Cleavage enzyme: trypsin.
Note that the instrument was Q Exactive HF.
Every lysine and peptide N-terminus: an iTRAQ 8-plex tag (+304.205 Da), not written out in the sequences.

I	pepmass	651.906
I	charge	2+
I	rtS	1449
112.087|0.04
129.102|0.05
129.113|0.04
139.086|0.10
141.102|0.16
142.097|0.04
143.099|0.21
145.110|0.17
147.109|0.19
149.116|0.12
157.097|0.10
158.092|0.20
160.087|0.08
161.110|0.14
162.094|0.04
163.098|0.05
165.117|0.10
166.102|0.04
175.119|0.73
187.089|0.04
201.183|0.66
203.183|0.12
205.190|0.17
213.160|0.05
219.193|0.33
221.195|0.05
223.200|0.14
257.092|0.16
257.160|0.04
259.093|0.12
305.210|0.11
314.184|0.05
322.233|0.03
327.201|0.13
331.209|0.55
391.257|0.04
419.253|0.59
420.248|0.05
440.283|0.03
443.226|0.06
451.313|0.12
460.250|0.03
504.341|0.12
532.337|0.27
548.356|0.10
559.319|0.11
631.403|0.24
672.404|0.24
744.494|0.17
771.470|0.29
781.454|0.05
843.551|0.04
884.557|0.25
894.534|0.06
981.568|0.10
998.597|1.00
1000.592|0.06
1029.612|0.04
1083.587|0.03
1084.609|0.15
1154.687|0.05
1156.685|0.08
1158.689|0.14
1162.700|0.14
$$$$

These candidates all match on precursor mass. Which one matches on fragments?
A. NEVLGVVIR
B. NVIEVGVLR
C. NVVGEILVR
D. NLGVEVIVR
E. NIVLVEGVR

E (NIVLVEGVR).

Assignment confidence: confident
Marked peaks:
imm R-NH3 112.09
int(GV-CO) 129.10
imm R 129.11
int(GV) 157.10
y1-NH3 158.09
y1 175.12
int(IV) 213.16
y2-NH3 257.16
intact tag 305.21
y3-NH3 314.18
y3 331.21
a1 391.26
b1 419.25
y4-NH3 443.23
y4 460.25
a2 504.34
b2 532.34
y5 559.32
b3 631.40
y6 672.40
b4 744.49
y7 771.47
b5 843.55
y8 884.56
b7 1029.61